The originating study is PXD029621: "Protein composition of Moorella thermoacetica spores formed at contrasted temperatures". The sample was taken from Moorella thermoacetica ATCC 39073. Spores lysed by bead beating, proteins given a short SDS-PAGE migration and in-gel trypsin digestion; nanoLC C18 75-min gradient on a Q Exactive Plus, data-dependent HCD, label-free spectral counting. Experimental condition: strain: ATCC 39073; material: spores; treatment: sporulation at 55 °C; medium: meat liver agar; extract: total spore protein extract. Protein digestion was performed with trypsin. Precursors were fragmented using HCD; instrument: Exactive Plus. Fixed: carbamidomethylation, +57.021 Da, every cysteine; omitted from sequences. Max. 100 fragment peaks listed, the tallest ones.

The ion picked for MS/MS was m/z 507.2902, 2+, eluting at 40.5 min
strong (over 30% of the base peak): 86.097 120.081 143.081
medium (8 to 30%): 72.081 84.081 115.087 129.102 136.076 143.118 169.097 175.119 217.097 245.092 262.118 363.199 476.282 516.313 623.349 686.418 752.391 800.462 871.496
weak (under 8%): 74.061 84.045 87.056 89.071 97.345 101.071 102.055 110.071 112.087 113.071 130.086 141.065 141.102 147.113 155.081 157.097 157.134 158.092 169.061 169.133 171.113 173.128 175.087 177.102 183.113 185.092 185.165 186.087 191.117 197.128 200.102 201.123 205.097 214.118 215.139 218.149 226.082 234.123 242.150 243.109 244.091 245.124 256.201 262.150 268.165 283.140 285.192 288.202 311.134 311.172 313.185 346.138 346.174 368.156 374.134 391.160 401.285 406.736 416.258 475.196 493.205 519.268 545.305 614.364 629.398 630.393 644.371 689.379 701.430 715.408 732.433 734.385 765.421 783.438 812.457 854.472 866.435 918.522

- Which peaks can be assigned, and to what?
  - 175.119: y1
- 288.202: y2
- 401.285: y3
- 516.313: y4
- 629.398: y5
- 686.418: y6
- 800.462: y7
- 871.496: y8
- 143.081: b2
- 214.118: b3
- 158.092: y1-NH3
- 783.438: y7-NH3
- 854.472: y8-NH3
- 311.134: b4-NH3
- 368.156: b5-NH3
- 115.087: a2
- 243.109: int. ANG
- 86.097: Imm-L/I
- 87.056: Imm-N
- 112.087: Imm-R-NH3

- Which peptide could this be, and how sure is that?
  AAANGIDIIR [0.99]
Further peaks fit a co-eluting peptide: FNEFITSR, 2+, precursor 507.26. Ions: b2 262.118, y2 262.150, y3 363.199, b3 391.160, y4 476.282, y5 623.349, y6 752.391, y7 866.435